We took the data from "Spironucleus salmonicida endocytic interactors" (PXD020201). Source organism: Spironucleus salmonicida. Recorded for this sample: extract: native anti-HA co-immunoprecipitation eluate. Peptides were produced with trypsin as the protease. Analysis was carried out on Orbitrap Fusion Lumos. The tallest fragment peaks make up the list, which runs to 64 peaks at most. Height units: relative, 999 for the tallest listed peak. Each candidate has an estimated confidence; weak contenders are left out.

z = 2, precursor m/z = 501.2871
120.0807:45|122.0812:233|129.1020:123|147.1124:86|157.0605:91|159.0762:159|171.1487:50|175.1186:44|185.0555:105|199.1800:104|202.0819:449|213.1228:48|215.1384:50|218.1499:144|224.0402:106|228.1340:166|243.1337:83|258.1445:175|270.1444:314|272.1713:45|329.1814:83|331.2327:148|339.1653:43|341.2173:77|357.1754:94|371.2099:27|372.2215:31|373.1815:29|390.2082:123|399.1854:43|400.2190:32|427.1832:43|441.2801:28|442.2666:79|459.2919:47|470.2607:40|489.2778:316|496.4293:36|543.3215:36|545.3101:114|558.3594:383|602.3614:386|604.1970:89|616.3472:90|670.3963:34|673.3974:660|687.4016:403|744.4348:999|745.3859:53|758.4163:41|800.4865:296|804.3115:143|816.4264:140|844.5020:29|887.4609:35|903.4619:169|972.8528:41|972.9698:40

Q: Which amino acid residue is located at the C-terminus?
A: Lysine, written K.

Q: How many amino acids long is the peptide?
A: A total of 9 residues.

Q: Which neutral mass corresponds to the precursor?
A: Applying (m/z − 1.00728) × 2 yields 1000.560 Da.

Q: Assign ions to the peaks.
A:
y_1 147.1124
y_2 218.1499
y_3 331.2327
y_4 459.2919
y_5 558.3594
y_6 687.4016
y_7 800.4865
b_2 202.0819
y_1-H2O 129.1020
y_4-H2O 441.2801
y_4-NH3 442.2666
b_2-NH3 185.0555
b_4-NH3 427.1832
internal NIE-H2O 339.1653
internal VQI 341.2173
internal NIE 357.1754
internal IEVQ 470.2607

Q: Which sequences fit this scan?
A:
1. SNIEVQIAK (prob. 99%)
Apparently also in the isolation window: VSAEAPMGIK (2+, m/z 501.77): b_3 258.1445, y_5 545.3101, y_6 616.3472, y_7 745.3859, y_8 816.4264, y_9 903.4619